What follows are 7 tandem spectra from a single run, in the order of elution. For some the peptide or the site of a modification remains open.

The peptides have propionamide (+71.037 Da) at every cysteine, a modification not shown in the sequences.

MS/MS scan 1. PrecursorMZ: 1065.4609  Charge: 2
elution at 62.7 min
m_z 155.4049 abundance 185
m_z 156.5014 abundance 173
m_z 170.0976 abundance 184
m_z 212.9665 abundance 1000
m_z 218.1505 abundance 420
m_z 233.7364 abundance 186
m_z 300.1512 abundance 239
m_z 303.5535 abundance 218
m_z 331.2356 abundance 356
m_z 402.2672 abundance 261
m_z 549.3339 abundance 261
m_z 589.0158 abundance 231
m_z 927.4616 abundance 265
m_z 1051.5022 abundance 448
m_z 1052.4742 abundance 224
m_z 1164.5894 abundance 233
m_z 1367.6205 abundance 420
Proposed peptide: LADCDGDGM(ox)LDEEEFALAK at M+1
Est. probability: 90%
PTMs: oxidation on M9
Bond coverage: 7 of 18
Peak annotations: y2 = 218.1505 | b3 = 300.1512 | y3 = 331.2356 | y4 = 402.2672 | y5 = 549.3339 | y9 = 1051.5022 | y10 = 1164.5894

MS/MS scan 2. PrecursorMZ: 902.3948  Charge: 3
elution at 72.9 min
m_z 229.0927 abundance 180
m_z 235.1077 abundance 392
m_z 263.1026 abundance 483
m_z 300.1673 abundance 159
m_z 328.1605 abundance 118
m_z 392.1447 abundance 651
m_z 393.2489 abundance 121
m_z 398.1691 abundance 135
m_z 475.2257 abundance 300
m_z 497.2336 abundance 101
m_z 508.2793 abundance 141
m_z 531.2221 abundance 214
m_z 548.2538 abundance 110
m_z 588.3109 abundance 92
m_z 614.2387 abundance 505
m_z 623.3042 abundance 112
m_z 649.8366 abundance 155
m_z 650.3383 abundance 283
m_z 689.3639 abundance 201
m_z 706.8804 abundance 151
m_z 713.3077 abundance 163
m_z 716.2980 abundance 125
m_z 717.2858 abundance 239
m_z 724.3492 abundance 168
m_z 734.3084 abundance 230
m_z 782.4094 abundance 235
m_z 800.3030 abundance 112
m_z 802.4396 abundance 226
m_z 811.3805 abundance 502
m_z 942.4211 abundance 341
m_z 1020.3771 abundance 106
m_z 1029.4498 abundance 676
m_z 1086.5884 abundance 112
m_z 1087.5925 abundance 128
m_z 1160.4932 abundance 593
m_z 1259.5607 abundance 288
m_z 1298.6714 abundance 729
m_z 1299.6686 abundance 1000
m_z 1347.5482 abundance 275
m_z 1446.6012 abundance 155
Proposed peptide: GGNVGYGEPSDQADVVMSMSTDDFVK
Est. probability: 75%
Peak annotations: b3 = 229.0927 | internal DF-CO = 235.1077 | internal DF = 263.1026 | a4 = 300.1673 | b4 = 328.1605 | y3 = 393.2489 | y4 = 508.2793 | b6-NH3 = 531.2221 | internal PSDQAD = 614.2387 | y5 = 623.3042 | b8-H2O = 716.2980 | b8-NH3 = 717.2858 | y6 = 724.3492 | b8 = 734.3084 | y7 = 811.3805 | y8 = 942.4211 | y9 = 1029.4498 | y10 = 1160.4932 | y11 = 1259.5607 | b14 = 1347.5482 | b15 = 1446.6012

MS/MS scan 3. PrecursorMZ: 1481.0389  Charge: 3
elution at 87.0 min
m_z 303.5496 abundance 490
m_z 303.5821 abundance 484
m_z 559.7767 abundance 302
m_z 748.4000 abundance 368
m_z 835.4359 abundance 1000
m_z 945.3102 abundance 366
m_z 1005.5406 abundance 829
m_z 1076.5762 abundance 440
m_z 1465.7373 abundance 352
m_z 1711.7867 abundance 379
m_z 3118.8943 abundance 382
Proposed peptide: YLSQEEAQAVDQELFNEYQFSVDQLM(ox)ELAGLSCATAIAK at M+1
Est. probability: 55%
Peak annotations: y7 = 748.4000 | y8 = 835.4359 | y10 = 1005.5406 | y11 = 1076.5762 | y14 = 1465.7373

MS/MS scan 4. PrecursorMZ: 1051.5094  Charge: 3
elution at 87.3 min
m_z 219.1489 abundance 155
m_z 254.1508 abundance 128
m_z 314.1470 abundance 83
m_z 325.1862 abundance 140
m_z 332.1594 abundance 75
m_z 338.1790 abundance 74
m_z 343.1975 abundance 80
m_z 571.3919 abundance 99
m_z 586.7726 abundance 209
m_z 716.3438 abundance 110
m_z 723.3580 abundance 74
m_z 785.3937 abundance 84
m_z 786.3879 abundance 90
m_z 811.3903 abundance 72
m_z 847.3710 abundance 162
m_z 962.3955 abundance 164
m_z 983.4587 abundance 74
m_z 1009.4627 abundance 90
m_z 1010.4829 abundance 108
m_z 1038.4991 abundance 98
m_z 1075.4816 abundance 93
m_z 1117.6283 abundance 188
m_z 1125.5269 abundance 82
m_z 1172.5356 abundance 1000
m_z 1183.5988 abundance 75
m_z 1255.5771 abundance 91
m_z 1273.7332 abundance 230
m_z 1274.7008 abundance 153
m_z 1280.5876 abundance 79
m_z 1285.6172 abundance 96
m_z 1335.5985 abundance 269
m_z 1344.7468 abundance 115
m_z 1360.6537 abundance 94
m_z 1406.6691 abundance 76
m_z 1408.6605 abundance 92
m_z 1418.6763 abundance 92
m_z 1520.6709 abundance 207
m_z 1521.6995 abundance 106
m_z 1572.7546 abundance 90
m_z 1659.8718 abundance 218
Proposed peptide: FVPSFLSWYGAYLVNAYPLDMSQYYR at M+2
Est. probability: 90%
PTMs: none
Bond coverage: 10 of 25
Peak annotations: a2 = 219.1489 | internal PSF-H2O = 314.1470 | internal PSF = 332.1594 | y2 = 338.1790 | y9^2 = 586.7726 | y5 = 716.3438 | y6 = 847.3710 | y7 = 962.3955 | y8 = 1075.4816 | y9 = 1172.5356 | y10 = 1335.5985 | y22^2 = 1360.6537 | b12 = 1418.6763 | y12 = 1520.6709

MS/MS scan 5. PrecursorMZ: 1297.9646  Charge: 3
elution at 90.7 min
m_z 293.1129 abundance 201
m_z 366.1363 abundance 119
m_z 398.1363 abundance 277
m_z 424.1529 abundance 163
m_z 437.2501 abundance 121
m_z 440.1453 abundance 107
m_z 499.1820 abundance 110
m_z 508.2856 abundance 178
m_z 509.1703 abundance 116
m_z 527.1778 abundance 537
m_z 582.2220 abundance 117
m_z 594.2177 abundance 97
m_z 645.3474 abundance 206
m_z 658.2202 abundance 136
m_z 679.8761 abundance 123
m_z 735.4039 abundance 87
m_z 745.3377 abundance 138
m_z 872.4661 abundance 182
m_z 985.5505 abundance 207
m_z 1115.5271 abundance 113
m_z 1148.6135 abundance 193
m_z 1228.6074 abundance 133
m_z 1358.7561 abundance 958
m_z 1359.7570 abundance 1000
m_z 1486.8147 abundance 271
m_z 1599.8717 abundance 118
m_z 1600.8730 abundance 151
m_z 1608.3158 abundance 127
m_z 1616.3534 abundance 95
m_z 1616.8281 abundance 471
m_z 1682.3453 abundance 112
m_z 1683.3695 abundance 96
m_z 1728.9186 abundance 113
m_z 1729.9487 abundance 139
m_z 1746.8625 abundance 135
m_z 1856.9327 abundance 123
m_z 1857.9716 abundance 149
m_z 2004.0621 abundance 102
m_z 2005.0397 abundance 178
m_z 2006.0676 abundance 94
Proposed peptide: SM(ox)YEMPFLEEELEQLFQ(deam)ELQPLYLNLHAYVR at M+2
Est. probability: 80%
Alternatives: SM(ox)YEMPFLEEELEQ(deam)LFQELQPLYLNLHAYVR at M+2 [5%]
Peak annotations, assuming the first: internal YE = 293.1129 | b3 = 398.1363 | internal YEM = 424.1529 | y3 = 437.2501 | internal M(ox)YE = 440.1453 | a4 = 499.1820 | y4 = 508.2856 | b4-H2O = 509.1703 | b4 = 527.1778 | b5-CH4SO = 594.2177 | y5 = 645.3474 | b5 = 658.2202 | y11^2 = 679.8761 | y12-NH3^2 = 735.4039 | internal PFLEEE = 745.3377 | y7 = 872.4661 | y8 = 985.5505 | y9 = 1148.6135 | y11 = 1358.7561 | y11 isotope = 1359.7570 | y12 = 1486.8147 | y13 = 1599.8717 | y13 isotope = 1600.8730 | y26-NH3^2 = 1608.3158 | y26^2 = 1616.8281 | y27^2 = 1682.3453 | y14 = 1728.9186 | y28^2 = 1746.8625 | y15 = 1857.9716 | y16 = 2005.0397

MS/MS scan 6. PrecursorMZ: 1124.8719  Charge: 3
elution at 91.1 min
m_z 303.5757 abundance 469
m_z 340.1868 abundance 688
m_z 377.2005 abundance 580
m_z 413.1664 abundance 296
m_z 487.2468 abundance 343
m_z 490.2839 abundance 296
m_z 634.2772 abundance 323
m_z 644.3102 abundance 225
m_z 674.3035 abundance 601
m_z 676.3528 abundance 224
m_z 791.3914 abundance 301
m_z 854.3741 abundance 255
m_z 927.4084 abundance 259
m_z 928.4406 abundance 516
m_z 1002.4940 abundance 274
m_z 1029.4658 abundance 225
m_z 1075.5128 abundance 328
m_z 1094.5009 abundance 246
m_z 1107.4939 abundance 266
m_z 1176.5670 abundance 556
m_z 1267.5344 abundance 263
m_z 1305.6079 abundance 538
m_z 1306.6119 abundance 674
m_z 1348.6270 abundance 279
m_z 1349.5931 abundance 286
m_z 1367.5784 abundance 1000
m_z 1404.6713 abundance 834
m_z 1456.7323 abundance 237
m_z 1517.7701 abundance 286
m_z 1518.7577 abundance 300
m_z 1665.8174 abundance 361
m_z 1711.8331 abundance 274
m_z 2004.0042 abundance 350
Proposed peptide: KSMPEADFSSWTPLEFLVETFHDWITEK at M+2
Est. probability: 90%
PTMs: none
Bond coverage: 13 of 27
Peak annotations: internal PLE = 340.1868 | y3 = 377.2005 | internal PEAD = 413.1664 | y4 = 490.2839 | b6 = 644.3102 | y5 = 676.3528 | y6 = 791.3914 | b16^2 = 927.4084 | y7 = 928.4406 | y16^2 = 1002.4940 | y8 = 1075.5128 | y9 = 1176.5670 | y10 = 1305.6079 | y21^2 = 1306.6119 | b12-H2O = 1349.5931 | b12 = 1367.5784 | y11 = 1404.6713 | y12 = 1517.7701 | y16 = 2004.0042

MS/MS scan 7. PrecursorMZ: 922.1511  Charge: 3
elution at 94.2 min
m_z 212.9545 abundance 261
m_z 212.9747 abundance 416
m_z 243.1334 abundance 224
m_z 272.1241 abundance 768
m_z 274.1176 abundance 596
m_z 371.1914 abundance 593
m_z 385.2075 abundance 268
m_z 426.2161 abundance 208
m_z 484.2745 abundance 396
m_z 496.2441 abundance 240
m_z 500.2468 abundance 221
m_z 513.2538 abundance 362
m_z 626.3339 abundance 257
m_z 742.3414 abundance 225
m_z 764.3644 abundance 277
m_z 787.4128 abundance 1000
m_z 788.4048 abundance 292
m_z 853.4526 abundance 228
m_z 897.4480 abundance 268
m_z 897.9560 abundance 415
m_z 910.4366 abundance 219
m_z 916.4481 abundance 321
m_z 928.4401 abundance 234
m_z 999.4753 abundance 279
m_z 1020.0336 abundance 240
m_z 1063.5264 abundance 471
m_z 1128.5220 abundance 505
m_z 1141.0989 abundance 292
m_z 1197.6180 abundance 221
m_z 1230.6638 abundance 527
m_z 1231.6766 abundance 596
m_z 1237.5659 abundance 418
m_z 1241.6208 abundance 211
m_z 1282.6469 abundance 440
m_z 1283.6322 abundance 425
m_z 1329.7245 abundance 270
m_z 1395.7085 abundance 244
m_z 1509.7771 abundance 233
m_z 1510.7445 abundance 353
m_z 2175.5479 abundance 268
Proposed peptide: GVDVIIEMLANVN(deam)LSNDLNLLSHGGR
Est. probability: 45%
Alternatives: GVDVIIEMLAN(deam)VNLSNDLNLLSHGGR [30%]; GVDVIIEMLANVNLSN(deam)DLNLLSHGGR [15%]
Peak annotations, assuming the first: b3 = 272.1241 | b4 = 371.1914 | y4 = 426.2161 | b5 = 484.2745 | y5 = 513.2538 | y6 = 626.3339 | y8 = 853.4526 | y17^2 = 897.9560 | y19^2 = 1020.0336 | y21^2 = 1141.0989 | y22^2 = 1197.6180 | y12 = 1282.6469 | y13 = 1395.7085 | y14 = 1510.7445

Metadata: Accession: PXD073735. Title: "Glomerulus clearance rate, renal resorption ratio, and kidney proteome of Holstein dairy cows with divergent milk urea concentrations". Sampled organism(s): Bos taurus. Sample conditions: strain: German Holstein; material: kidney cortex and medulla; medium: total mixed ration, 15% crude protein. Proteins were subjected to digestion with trypsin. Spectra were acquired on Q Exactive HF.